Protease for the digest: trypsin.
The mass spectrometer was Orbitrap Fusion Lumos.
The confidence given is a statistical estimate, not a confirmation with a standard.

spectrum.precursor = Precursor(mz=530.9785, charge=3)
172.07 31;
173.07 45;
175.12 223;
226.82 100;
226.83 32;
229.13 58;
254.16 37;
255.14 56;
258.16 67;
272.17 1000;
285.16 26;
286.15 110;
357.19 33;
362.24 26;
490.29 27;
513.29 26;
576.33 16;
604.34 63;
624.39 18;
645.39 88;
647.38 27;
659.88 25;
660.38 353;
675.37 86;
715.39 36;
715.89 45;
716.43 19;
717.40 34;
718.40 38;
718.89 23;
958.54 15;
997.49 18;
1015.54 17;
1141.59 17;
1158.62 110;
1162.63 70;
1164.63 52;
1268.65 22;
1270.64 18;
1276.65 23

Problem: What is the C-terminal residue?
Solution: Arginine, written R.

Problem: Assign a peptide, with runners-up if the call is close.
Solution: [+304.2071]-GQNAPK[+304.2071]DPR [confident, 99%]

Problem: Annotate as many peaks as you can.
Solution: y1 +R (175.12) | y2 +P (272.17) | b1 +[+304.2071]-G (362.24) | b2 +Q (490.29) | b3 +N (604.34) | b4 +A (675.37) | b7(2+) +PK[+304.2071]D (660.38) | y2-H2O (254.16) | y2-NH3 (255.14) | a4 (647.38) | int(PK[+304.2071]D) (645.39) | int(APK[+304.2071]D) (716.43)

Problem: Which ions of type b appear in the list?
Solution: b1, b2, b3, b4 and b7.

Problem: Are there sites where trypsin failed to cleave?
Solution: Missed cleavages: 1; C-terminal to K6.

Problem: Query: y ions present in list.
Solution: y1 and y2.

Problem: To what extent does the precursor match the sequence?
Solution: Expected m/z 530.9784; deviation +0.1 ppm.